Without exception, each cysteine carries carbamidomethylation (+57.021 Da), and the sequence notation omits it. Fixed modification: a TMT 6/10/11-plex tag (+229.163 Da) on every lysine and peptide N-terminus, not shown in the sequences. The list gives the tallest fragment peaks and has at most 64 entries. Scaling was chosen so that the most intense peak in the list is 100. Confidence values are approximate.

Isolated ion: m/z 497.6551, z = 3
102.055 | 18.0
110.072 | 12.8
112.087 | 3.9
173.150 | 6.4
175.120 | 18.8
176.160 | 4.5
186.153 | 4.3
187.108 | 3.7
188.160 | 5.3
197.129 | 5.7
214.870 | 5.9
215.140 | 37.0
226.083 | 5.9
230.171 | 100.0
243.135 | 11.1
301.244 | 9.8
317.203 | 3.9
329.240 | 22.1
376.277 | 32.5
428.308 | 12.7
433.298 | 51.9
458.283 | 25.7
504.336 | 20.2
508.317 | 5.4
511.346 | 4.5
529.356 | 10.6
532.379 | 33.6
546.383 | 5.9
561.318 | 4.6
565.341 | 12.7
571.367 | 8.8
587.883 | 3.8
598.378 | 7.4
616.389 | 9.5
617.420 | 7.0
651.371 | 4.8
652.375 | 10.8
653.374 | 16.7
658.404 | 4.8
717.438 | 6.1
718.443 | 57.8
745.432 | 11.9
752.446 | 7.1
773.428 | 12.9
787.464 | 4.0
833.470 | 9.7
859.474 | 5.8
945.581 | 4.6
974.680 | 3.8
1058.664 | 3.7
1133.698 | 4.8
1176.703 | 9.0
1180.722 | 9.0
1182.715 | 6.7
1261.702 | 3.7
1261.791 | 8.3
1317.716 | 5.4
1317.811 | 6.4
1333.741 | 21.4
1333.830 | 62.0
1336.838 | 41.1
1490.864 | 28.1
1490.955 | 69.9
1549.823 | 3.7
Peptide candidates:
* SAEKALGK 90%
Modifications: only the fixed ones | Matched intensity: 32% | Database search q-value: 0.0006 | Protein: Replication termination factor 2 (RTF2, Q9BY42) | Protein positions: 70-77 | Precursor neutral mass: 1489.943 Da | Stretches of unproven order: A2-E3
Peak assignments:
  102.055 imm(E)
  230.171 tag ion
  317.203 b1+
  376.277 y1+
  433.298 y2+
  529.356 y3-NH3+
  546.383 y3+
  587.883 y7++
  617.420 y4+
  945.581 b5+
  974.680 y5+
  1058.664 b6+
  1490.955 prec+

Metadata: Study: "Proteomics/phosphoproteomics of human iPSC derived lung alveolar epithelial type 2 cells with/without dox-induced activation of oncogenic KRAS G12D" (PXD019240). Sample: Homo sapiens. Proteolysis: trypsin. Data acquired on Q Exactive HF-X. Processing: isotope clusters collapsed and converted to charge 1; other peaks left as measured.